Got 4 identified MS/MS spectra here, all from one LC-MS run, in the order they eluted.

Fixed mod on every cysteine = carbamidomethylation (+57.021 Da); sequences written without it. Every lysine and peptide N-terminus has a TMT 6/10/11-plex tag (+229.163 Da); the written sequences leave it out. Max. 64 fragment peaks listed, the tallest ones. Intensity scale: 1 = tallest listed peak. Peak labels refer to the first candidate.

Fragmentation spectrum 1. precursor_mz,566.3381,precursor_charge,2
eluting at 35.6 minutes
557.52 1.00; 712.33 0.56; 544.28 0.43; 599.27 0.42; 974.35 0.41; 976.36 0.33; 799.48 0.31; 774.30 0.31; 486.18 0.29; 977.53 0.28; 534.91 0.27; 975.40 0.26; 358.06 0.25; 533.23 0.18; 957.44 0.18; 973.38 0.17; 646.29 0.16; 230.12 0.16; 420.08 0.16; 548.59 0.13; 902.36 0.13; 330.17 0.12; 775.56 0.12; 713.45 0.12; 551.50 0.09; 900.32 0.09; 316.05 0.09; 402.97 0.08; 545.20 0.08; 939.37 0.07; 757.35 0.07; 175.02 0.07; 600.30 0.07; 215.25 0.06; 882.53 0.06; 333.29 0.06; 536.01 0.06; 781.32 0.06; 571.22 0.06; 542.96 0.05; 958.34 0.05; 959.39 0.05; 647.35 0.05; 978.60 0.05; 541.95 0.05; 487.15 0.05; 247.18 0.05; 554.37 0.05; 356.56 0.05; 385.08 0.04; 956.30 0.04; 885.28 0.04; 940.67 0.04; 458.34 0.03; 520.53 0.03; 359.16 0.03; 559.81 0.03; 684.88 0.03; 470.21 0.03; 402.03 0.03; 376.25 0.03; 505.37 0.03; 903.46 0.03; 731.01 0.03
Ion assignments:
175.02	y1+
316.05	y3-NH3+
330.17	a1+
358.06	b1+
359.16	b1+ isotope
402.03	y4-H2O+
420.08	y4+
486.18	b2+
487.15	b2+ isotope
533.23	y5+
557.52	parent-H2O++
571.22	a3+
599.27	b3+
600.30	b3+ isotope
646.29	y6+
647.35	y6+ isotope
712.33	b4+
713.45	b4+ isotope
757.35	y7-NH3+
774.30	y7+
781.32	b5-H2O+
799.48	b5+
882.53	b6-H2O+
900.32	b6+
939.37	b7-H2O+
957.44	b7+
958.34	b7+ isotope
Best candidate: QQLLSTGR - confident, 99%
Share of listed intensity explained: 56%

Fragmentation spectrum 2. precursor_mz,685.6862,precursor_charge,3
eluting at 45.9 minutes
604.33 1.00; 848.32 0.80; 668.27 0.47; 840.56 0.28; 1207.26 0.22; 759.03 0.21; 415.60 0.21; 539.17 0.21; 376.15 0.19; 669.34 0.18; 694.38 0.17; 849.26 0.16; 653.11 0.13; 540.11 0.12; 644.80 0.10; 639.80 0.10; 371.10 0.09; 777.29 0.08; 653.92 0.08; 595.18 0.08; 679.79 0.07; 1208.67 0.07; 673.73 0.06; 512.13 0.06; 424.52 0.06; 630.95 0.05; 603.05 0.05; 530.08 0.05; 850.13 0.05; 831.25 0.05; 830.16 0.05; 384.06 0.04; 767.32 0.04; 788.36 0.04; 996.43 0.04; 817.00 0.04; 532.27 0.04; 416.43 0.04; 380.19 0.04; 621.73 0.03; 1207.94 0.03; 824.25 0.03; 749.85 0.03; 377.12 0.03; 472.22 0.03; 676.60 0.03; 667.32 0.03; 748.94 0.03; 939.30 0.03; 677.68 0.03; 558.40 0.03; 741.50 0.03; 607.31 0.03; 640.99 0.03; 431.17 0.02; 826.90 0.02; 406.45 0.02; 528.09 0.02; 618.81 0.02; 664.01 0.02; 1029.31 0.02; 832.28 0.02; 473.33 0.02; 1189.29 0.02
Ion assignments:
376.15	y1+
377.12	y1+ isotope
532.27	b4+
539.17	y2+
604.33	y10++
639.80	y11++
644.80	b14++
668.27	y3+
669.34	y3+ isotope
694.38	b15++
759.03	b16++
767.32	y4+
777.29	b7+
840.56	b17++
848.32	b8+
849.26	b8+ isotope
939.30	y6+
996.43	y7+
Best candidate: SSGAASSAPGGGDGVEYK - confident, 99%
Share of listed intensity explained: 64%

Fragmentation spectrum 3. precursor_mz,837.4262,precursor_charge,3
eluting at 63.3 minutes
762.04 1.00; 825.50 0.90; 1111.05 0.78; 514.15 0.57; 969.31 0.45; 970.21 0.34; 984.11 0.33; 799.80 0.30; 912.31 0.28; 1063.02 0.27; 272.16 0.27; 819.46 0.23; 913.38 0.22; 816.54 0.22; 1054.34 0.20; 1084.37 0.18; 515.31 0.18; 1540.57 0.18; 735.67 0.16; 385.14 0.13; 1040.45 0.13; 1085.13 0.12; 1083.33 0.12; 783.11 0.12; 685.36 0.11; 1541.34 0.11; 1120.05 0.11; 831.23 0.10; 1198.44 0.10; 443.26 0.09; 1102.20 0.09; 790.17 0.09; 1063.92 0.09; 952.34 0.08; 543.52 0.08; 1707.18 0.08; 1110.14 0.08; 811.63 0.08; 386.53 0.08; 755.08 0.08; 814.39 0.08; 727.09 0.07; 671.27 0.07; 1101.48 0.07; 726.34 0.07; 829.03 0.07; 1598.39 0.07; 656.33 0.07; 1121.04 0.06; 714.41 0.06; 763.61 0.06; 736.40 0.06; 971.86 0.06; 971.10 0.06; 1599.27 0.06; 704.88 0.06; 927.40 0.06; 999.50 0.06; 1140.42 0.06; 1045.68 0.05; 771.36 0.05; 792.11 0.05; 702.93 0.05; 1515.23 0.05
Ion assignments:
543.52	b9++
656.33	y12++
714.41	b15++
811.63	y5+
1083.33	y8+
1084.37	y22++
1140.42	y9+
Best candidate: NRGNRGSGGGGGGGGQGSTNYGK - fairly confident, 90%
Share of listed intensity explained: 6%

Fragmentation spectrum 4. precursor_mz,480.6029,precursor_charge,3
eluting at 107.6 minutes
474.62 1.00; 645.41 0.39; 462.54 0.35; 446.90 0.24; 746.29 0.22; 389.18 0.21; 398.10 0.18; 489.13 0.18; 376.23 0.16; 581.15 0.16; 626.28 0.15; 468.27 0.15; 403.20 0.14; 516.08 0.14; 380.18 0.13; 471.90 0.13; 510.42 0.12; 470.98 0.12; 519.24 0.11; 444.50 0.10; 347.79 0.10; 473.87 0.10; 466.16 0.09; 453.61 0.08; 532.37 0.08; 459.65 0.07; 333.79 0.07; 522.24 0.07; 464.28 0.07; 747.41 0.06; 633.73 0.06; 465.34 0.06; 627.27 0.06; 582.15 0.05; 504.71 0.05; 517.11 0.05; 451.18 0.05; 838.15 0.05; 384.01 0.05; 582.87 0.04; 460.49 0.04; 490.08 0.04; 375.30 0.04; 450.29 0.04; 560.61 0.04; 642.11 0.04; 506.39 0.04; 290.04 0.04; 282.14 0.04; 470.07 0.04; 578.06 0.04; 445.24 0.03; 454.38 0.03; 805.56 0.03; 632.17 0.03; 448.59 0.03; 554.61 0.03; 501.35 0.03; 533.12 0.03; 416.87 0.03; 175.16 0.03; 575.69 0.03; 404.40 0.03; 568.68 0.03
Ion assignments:
175.16	y1+
290.04	y2+
347.79	b4++
389.18	b5-H2O++
398.10	b5++
403.20	y3+
453.61	b6-H2O++
462.54	b6++
474.62	parent-H2O+++
510.42	b7-H2O++
516.08	y4+
517.11	y4+ isotope
519.24	b7++
581.15	b3+
582.15	b3+ isotope
645.41	y5+
746.29	y6+
747.41	y6+ isotope
Best candidate: TSYLTELIDR - confident, 99%
Share of listed intensity explained: 53%

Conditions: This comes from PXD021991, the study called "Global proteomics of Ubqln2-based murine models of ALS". Species listed for the study: Homo sapiens and Mus musculus. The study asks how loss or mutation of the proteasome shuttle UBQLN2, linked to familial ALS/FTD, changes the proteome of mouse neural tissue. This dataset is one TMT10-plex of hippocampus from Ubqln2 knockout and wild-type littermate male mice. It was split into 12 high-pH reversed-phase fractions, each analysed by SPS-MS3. Sample conditions: material: hippocampus; tmt channels: Ubqln2 knockout and wild type littermates mixed; method: TMT10-plex SPS-MS3, Orbitrap Fusion; fraction: 9. Digestion enzyme: trypsin. Peptides were fragmented with CID. Low-resolution MS/MS; allow 0.5 m/z on fragment masses.